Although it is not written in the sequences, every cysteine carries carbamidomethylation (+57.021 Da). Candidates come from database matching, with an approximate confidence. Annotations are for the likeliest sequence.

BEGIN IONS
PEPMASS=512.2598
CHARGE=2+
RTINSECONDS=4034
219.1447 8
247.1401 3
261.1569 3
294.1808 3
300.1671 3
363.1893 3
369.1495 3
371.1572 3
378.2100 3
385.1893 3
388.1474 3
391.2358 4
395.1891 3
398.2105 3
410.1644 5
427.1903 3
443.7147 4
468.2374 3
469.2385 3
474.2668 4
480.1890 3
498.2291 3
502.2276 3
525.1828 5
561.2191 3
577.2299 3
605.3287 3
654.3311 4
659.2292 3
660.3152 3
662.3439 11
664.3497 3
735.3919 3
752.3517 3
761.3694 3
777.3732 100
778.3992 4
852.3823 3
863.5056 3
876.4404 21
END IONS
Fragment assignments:
363.1893 → y3 +DTK
662.3439 → y5 +WL
777.3732 → y6 +D
876.4404 → y7 +V
247.1401 → b2 +FV
219.1447 → a2
300.1671 → int. WL
Proposed peptide: FVDWLDTK (almost certain, 98%)
Modified residues: none | Theoretical neutral mass: 1022.5073 Da | Bond coverage: 4 of 7 | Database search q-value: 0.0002 | Protein match: MFS transporter (BKM63_20860, A0A1J7BMC5) | Position in protein: 81-88 | Organism: Flavobacterium johnsoniae | Order not fixed by the main ion series: W4-L5, D6-K8

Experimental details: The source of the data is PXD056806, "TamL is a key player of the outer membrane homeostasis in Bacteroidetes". The sample derives from Flavobacterium johnsoniae. Sample details: medium: CYE medium. Proteins were subjected to digestion with trypsin. Data were collected on timsTOF Pro.